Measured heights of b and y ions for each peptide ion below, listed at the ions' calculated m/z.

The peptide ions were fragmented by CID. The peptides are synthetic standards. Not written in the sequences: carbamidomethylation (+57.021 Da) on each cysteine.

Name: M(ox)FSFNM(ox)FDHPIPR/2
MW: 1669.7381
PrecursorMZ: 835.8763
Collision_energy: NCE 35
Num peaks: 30
272.172 26 y_2
295.111 10 b_2
382.143 5 b_3
385.256 4 y_3
441.235 1 y_7++
482.309 82 y_4
529.212 5 b_4
571.774 3 y_9++
595.226 10 b_9++
619.367 100 y_5
643.254 9 b_5
645.308 18 y_10++
688.824 28 y_11++
700.294 3 b_11++
734.394 11 y_6
748.820 1 b_12++
762.359 13 y_12++
790.290 35 b_6
881.463 15 y_7
937.358 3 b_7
1028.498 10 y_8
1052.385 25 b_8
1142.541 20 y_9
1189.444 33 b_9
1286.497 2 b_10
1289.609 7 y_10
1376.642 6 y_11
1399.581 27 b_11
1496.634 2 b_12
1523.710 1 y_12

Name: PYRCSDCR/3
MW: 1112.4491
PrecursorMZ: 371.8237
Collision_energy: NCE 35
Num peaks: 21
168.078 1 y_2++
175.119 2 y_1
209.116 2 b_3++
225.592 1 y_3++
261.123 2 b_2
269.108 1 y_4++
289.131 3 b_4++
332.647 4 b_5++
335.150 51 y_2
349.123 2 y_5++
390.161 46 b_6++
417.224 2 b_3
427.174 18 y_6++
450.177 5 y_3
470.176 2 b_7++
508.705 100 y_7++
537.209 2 y_4
577.255 1 b_4
664.287 1 b_5
697.239 1 y_5
779.314 1 b_6

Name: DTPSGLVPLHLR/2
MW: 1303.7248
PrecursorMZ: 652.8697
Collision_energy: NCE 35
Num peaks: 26
217.082 1 b_2
288.203 2 y_2
314.135 1 b_3
401.167 1 b_4
424.279 2 y_7++
425.262 3 y_3
452.790 2 y_8++
458.188 1 b_5
496.306 2 y_9++
509.272 1 b_10++
538.346 3 y_4
544.832 100 y_10++
565.814 2 b_11++
571.272 5 b_6
595.356 24 y_11++
635.399 68 y_5
670.341 7 b_7
734.467 18 y_6
767.393 1 b_8
847.551 5 y_7
880.477 1 b_9
904.573 6 y_8
991.605 4 y_9
1017.536 2 b_10
1088.657 3 y_10
1130.620 2 b_11

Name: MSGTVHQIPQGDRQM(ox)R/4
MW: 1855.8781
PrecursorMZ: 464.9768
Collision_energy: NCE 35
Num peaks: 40
175.119 1 y_1
202.776 1 y_4+++
219.080 2 b_2
225.610 1 y_3++
241.119 1 y_5+++
260.126 1 y_6+++
276.101 1 b_3
303.661 1 y_4++
307.142 1 b_6++
335.163 1 y_8+++
371.171 1 b_7++
372.857 1 y_9+++
377.149 1 b_4
389.685 1 y_6++
415.544 1 y_10+++
427.713 3 b_8++
450.213 1 y_3
476.217 1 b_5
476.239 1 b_9++
494.253 1 y_12+++
502.241 3 y_8++
512.584 1 b_14+++
527.935 1 y_13+++
546.943 37 y_14+++
558.783 2 y_9++
561.596 1 b_15+++
575.953 100 y_15+++
613.276 1 b_6
622.812 3 y_10++
626.293 1 b_12++
691.341 1 y_11++
704.344 1 b_13++
721.341 1 y_5
740.875 1 y_12++
741.335 1 b_7
768.373 1 b_14++
778.362 1 y_6
791.399 1 y_13++
854.419 1 b_8
1003.474 1 y_8

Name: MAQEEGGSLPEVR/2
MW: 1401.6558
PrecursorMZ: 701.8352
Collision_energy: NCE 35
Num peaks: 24
203.085 1 b_2
274.187 7 y_2
331.143 4 b_3
379.214 1 y_7++
403.230 2 y_3
460.186 7 b_4
472.246 1 y_9++
500.283 100 y_4
589.229 16 b_5
600.796 20 y_11++
613.367 20 y_5
636.315 2 y_12++
646.250 7 b_6
757.420 14 y_7
790.304 9 b_8
814.442 47 y_8
903.388 42 b_9
943.484 22 y_9
1000.440 1 b_10
1072.527 18 y_10
1129.483 3 b_11
1200.585 2 y_11
1228.551 7 b_12
1271.623 1 y_12

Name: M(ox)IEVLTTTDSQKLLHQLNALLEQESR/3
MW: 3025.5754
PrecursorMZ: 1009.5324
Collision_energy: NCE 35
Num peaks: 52
324.651 1 y_5++
381.193 2 y_6++
390.169 15 b_3
391.194 5 y_3
473.254 2 y_8++
489.238 18 b_4
519.252 7 y_4
602.322 13 b_5
648.295 9 y_5
682.342 2 b_12++
703.370 8 b_6
719.376 24 y_12++
761.379 15 y_6
775.918 5 y_13++
795.426 5 b_14++
804.417 4 b_7
832.460 7 y_14++
874.463 12 y_7
896.507 18 y_15++
905.465 8 b_8
927.985 12 b_16++
945.500 10 y_8
960.537 5 y_16++
984.527 10 b_17++
1020.492 3 b_9
1041.549 3 b_18++
1059.543 19 y_9
1061.566 23 y_18++
1077.067 6 b_19++
1107.524 3 b_10
1112.090 10 y_19++
1133.609 11 b_20++
1162.614 40 y_20++
1172.627 14 y_10
1190.151 5 b_21++
1213.138 100 y_21++
1235.582 4 b_11
1254.672 11 b_22++
1269.680 71 y_22++
1300.686 14 y_11
1319.214 37 y_23++
1363.677 3 b_12
1383.735 54 y_24++
1426.739 2 b_25++
1437.745 7 y_12
1476.761 3 b_13
1550.828 2 y_13
1589.845 4 b_14
1663.913 1 y_14
1726.904 1 b_15
1792.008 1 y_15
1854.963 1 b_16

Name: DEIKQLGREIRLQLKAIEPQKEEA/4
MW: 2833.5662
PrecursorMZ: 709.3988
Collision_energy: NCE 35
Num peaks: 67
219.098 1 y_2
245.077 6 b_2
314.179 2 b_8+++
348.140 2 y_3
351.177 17 y_6++
357.193 3 b_9+++
358.161 2 b_3
364.203 1 b_6++
381.540 1 y_10+++
419.235 1 y_11+++
446.921 2 b_11+++
470.764 2 b_8++
472.240 2 y_8++
476.235 15 y_4
484.616 6 b_12+++
486.256 2 b_4
499.615 2 y_13+++
507.759 4 y_9++
527.302 4 b_13+++
535.285 4 b_9++
551.649 6 y_14+++
564.997 6 b_14+++
589.344 41 y_15+++
591.828 5 b_10++
604.294 9 y_5
607.695 21 b_15+++
614.314 10 b_5
628.348 12 y_11++
631.374 38 b_16+++
632.358 15 y_16+++
669.069 67 b_17+++
669.878 26 b_11++
684.392 14 y_17+++
692.378 42 y_12++
701.346 70 y_6
703.399 1 y_18+++
726.420 9 b_12++
727.398 6 b_6
744.434 10 b_19+++
748.920 10 y_13++
783.780 14 y_20+++
787.120 27 b_20+++
790.449 11 b_13++
826.478 15 y_21+++
826.970 18 y_14++
830.389 100 y_7
846.991 28 b_14++
864.173 21 y_22+++
872.833 36 b_22+++
883.512 4 y_15++
907.187 3 y_23+++
911.039 57 b_15++
915.847 9 b_23+++
940.521 4 b_8
943.473 11 y_8
946.557 31 b_16++
1003.099 18 b_17++
1014.510 13 y_9
1054.595 1 y_18++
1067.621 46 b_18++
1069.564 18 b_9
1142.605 1 y_10
1180.176 3 b_20++
1182.648 1 b_10
1255.689 1 y_11
1295.756 1 y_22++
1383.748 1 y_12

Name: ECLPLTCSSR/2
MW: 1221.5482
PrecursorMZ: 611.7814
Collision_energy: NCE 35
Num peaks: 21
175.119 1 y_1
262.151 5 y_2
290.081 5 b_2
305.634 1 y_5++
349.183 10 y_3
362.176 1 y_6++
403.165 10 b_3
410.703 32 y_7++
467.245 9 y_8++
500.217 1 b_4
509.214 20 y_4
547.260 5 y_9++
610.261 1 y_5
714.349 1 b_6
723.345 5 y_6
820.398 100 y_7
874.380 1 b_7
933.482 9 y_8
961.412 1 b_8
1048.444 1 b_9
1093.513 1 y_9

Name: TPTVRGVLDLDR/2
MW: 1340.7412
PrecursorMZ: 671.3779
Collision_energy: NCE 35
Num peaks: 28
199.108 1 b_2
290.146 1 y_2
300.155 2 b_3
356.211 2 b_7++
394.219 1 y_7++
399.224 2 b_4
403.230 97 y_3
412.753 1 b_8++
470.267 3 b_9++
472.270 1 y_8++
518.257 6 y_4
521.804 6 y_9++
526.809 2 b_10++
555.325 13 b_5
572.328 8 y_10++
584.322 6 b_11++
612.346 4 b_6
620.854 12 y_11++
631.341 7 y_5
711.415 4 b_7
787.431 18 y_7
824.499 4 b_8
939.526 100 b_9
943.532 1 y_8
1042.600 1 y_9
1052.610 3 b_10
1143.648 1 y_10
1167.637 56 b_11

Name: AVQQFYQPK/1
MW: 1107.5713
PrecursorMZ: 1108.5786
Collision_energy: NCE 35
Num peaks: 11
372.224 11 y_3
427.230 15 b_4
535.287 45 y_4
574.298 75 b_5
682.356 31 y_5
737.362 100 b_6
810.414 26 y_6
865.420 85 b_7
938.473 23 y_7
962.473 6 b_8
1037.542 4 y_8

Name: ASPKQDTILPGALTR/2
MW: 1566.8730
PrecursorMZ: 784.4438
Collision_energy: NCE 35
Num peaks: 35
256.129 1 b_3
276.167 1 y_2
364.227 1 y_7++
384.224 1 b_4
389.251 1 y_3
421.224 1 b_8++
460.288 1 y_4
471.293 1 y_9++
512.283 4 b_5
517.309 1 y_5
526.293 1 b_10++
528.806 1 y_10++
592.835 1 y_11++
614.362 44 y_6
627.310 5 b_6
646.864 1 b_13++
656.883 1 y_12++
697.388 1 b_14++
705.409 100 y_13++
727.446 23 y_7
728.357 8 b_7
748.925 2 y_14++
840.530 6 y_8
841.441 8 b_8
941.578 13 y_9
954.525 14 b_9
1051.578 1 b_10
1056.605 15 y_10
1108.600 1 b_11
1179.637 1 b_12
1184.663 18 y_11
1292.721 1 b_13
1312.758 2 y_12
1393.769 1 b_14
1409.811 1 y_13

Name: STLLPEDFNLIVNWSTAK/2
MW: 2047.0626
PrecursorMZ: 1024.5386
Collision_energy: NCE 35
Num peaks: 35
302.171 3 b_3
319.198 1 y_3
406.230 8 y_4
415.255 9 b_4
512.308 3 b_5
516.298 1 y_9++
573.319 1 y_10++
592.309 6 y_5
641.350 1 b_6
646.854 1 y_11++
704.367 1 y_12++
706.352 28 y_6
756.377 3 b_7
805.420 29 y_7
817.415 93 y_14++
873.957 32 y_15++
903.446 4 b_8
918.504 21 y_8
930.499 4 y_16++
1031.588 3 y_9
1130.573 8 b_10
1145.631 11 y_10
1243.657 10 b_11
1292.700 8 y_11
1342.725 9 b_12
1407.727 6 y_12
1456.768 4 b_13
1536.769 3 y_13
1633.822 100 y_14
1642.848 7 b_14
1729.880 4 b_15
1746.906 1 y_15
1830.927 1 b_16
1859.990 1 y_16
1901.964 1 b_17

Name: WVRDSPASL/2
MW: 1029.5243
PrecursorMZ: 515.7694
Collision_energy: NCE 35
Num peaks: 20
219.134 37 y_2
279.145 1 b_4++
286.155 5 b_2
290.171 1 y_3
322.661 1 b_5++
371.188 4 b_6++
373.196 1 y_7++
387.224 20 y_4
406.706 12 b_7++
442.256 24 b_3
450.222 100 b_8++
474.256 5 y_5
557.283 6 b_4
589.283 1 y_6
644.315 24 b_5
741.368 1 b_6
745.384 18 y_7
812.405 71 b_7
844.452 2 y_8
899.437 21 b_8